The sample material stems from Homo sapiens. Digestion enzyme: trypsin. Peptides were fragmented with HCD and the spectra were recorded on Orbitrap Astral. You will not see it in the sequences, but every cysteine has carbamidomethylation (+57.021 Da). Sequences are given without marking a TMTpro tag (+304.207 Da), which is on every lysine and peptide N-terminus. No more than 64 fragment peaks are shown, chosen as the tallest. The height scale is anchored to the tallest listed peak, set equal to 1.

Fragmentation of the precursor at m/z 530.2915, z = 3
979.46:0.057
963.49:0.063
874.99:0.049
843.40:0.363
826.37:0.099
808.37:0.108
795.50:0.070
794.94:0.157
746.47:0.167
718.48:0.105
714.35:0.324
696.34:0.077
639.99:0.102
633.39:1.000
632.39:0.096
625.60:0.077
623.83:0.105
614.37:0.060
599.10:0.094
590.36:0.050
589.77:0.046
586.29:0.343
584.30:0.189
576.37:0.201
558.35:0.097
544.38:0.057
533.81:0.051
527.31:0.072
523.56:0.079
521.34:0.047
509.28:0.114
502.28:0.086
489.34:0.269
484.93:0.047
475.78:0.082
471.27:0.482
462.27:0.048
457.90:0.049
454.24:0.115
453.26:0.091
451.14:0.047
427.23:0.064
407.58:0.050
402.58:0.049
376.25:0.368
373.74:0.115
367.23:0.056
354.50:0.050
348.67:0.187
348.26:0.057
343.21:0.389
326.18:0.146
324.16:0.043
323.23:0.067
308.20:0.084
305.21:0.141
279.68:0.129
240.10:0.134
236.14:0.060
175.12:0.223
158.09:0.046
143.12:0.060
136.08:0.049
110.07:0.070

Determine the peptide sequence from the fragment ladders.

Precursor (3+) at m/z 530.2915: neutral mass 1587.853 Da.

y ions read from the C-terminal end; the starting point is water plus a proton (19.018):
y1 175.12: +156.10 = R
y3 343.21: +168.09 = possibly A + P
y4 471.27: +128.06 = Q
y5 586.29: +115.02 = D
y6 714.35: +128.06 = Q
y7 843.40: +129.05 = E
From the last y ion to the whole peptide (MH+): 745.46 = an unassigned stretch

Starting from a proton (1.007), the b series reads from the N-terminus:
b1 376.25: +375.24 = A with the terminal +304.21
b2 489.34: +113.09 = L/I
b3 576.37: +87.03 = S
b4 633.39: +57.02 = G
b5 746.47: +113.08 = L/I

These singly charged ions give only part of the sequence: ALSGLEQDQ(168.09 Da)R. I and L are not distinguished.

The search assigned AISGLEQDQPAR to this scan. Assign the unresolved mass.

PA accounts for the 168.09 gap (calc. 168.090).
Peptide mass: 1587.854 Da (calculated).

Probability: 0.99
Annotated peaks:
158.09  y1-NH3
175.12  y1
236.14  y4++
305.21  cleaved tag
326.18  y3-NH3
343.21  y3
348.26  a1
348.67  y6-H2O++
376.25  b1
453.26  y4-H2O
454.24  y4-NH3
471.27  y4
489.34  b2
558.35  b3-H2O
576.37  b3
586.29  y5
633.39  b4
696.34  y6-H2O
714.35  y6
718.48  a5
746.47  b5
794.94  p++
826.37  y7-NH3
843.40  y7